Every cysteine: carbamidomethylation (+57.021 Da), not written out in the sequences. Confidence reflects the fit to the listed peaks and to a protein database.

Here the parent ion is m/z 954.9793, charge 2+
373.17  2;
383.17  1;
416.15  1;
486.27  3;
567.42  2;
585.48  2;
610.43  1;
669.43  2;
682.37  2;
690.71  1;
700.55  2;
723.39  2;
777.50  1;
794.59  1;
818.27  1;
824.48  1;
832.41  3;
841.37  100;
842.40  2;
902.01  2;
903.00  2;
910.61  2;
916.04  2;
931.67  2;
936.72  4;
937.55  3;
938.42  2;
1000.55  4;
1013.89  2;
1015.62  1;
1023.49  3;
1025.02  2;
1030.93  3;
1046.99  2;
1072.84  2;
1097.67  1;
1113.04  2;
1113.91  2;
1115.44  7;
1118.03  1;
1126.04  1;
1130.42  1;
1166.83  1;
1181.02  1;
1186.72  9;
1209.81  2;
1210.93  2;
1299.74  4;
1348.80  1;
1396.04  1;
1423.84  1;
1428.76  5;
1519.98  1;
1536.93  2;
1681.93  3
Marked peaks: y(3) +GMR(+10) = 373.17, y(4) +L = 486.27, y(6) +DV = 700.55, y(8) +NW = 1000.55, y(9) +D = 1115.44, y(10) +A = 1186.72, y(11) +I = 1299.74, y(12) +E = 1428.76, y(15) +PGV = 1681.93, y(15)²⁺ = 841.37, b(7) = 723.39, b(10) +ADN = 1023.49, b(11) +W = 1209.81, b(14) +DVL = 1536.93, y(6)-H2O = 682.37, b(11) isotope = 1210.93
Match: NLPGVEIADNWDVLGMR(+10) [secure, 99%]
Elemental formula: C77[13C]6H131N19[15N]4O26S
Calculated monoisotopic mass: 1907.9439 Da
Mass error: +0.1 ppm
Cleavages seen: 10 of 16
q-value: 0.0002
Species: Staphylococcus aureus
Neutral mass: 1907.944 Da

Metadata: The biological source of the sample is Staphylococcus aureus subsp. aureus str. Newman. Conditions of this sample: strain: Newman; material: cells; medium: chemically defined medium without methionine; treatment: methionine addition after methionine deprivation; dose: 10 mM methionine. The proteins had been digested by trypsin. Expect fragment mass errors of up to 0.5 m/z.